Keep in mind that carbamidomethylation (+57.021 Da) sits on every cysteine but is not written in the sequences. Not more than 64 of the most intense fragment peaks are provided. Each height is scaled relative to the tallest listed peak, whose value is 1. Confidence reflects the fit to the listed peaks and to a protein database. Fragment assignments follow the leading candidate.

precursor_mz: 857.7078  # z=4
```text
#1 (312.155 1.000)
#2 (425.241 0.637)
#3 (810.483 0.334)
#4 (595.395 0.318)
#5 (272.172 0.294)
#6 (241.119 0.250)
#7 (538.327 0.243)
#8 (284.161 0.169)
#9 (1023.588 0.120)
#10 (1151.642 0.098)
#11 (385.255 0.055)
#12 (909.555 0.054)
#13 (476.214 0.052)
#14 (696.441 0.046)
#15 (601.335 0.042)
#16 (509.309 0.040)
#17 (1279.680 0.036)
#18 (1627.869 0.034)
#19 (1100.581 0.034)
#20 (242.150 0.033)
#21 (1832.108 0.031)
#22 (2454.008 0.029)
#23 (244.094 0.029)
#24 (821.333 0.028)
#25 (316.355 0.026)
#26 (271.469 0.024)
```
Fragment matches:
- 242.150: b2
- 272.172: y2
- 385.255: y3
- 476.214: internal-PSYQ
- 509.309: internal-PVLQA
- 595.395: y5
- 696.441: y6
- 810.483: y7
- 909.555: y8
- 1023.588: y9
- 1151.642: y10
Peptide: LQALIYPVLQALDFN[Deamidated]TPSYQQNVNTPILPR
Certainty: very weak
Lower-ranked matches: LQALIYPVLQALDFNTPSYQ[Deamidated]QNVNTPILPR (very weak); LQALIYPVLQ[Deamidated]ALDFNTPSYQQNVNTPILPR (very weak); LQALIYPVLQALDFNTPSYQQNVNTPILPR picked at isotope +1 (very weak)
Protein match: Neutral cholesterol ester hydrolase 1 (NCEH1, Q6PIU2)

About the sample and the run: Organism: Homo sapiens. Sample details: material: cell line; strain: COV318. Digestion: trypsin. Peptide fragmentation: HCD.